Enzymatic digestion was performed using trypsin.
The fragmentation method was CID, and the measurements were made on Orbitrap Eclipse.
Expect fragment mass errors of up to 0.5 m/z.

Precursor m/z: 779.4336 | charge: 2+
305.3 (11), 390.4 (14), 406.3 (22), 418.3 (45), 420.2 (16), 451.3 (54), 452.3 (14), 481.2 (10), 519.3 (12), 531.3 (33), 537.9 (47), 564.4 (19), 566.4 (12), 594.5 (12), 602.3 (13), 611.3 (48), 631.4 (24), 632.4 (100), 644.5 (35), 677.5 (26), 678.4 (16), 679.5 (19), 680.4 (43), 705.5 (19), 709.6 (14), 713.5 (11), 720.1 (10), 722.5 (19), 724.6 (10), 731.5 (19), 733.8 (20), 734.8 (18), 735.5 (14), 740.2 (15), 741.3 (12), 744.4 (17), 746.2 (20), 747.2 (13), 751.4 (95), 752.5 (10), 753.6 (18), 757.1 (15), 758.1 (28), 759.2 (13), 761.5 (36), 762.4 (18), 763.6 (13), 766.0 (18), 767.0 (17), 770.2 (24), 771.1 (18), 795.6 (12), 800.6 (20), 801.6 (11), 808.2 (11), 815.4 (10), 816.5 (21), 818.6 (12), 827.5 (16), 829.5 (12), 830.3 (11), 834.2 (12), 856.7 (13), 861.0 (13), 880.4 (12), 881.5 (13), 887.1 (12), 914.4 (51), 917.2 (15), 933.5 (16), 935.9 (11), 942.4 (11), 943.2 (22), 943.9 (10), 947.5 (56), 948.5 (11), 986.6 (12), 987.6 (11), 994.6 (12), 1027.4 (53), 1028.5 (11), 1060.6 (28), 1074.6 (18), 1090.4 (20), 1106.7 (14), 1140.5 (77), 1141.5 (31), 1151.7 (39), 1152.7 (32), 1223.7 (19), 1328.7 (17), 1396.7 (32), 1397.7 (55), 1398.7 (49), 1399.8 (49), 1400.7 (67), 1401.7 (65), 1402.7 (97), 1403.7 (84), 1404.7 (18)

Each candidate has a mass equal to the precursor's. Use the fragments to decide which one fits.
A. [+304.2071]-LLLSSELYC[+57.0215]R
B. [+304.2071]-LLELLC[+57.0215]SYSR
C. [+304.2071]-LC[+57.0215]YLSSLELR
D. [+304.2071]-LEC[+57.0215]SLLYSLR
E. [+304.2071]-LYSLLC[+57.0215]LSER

A, sequence [+304.2071]-LLLSSELYC[+57.0215]R. The number of matched b and y ions is 14 for A, 4 for B, 5 for C, 3 for D and 2 for E.

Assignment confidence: 0.99
Assignments:
- 611.3: y4
- 740.2: y5 +E
- 827.5: y6 +S
- 914.4: y7 +S
- 1027.4: y8 +L
- 1140.5: y9 +L
- 418.3: b1 +[+304.2071]-L
- 531.3: b2 +L
- 644.5: b3 +L
- 731.5: b4 +S
- 818.6: b5 +S
- 947.5: b6 +E
- 1060.6: b7 +L
- 1223.7: b8 +Y
- 481.2: y3-NH3
- 713.5: b4-H2O
- 800.6: b5-H2O
- 390.4: a1
- 801.6: b5-H2O isotope
- 948.5: b6 isotope
- 1028.5: y8 isotope
- 1141.5: y9 isotope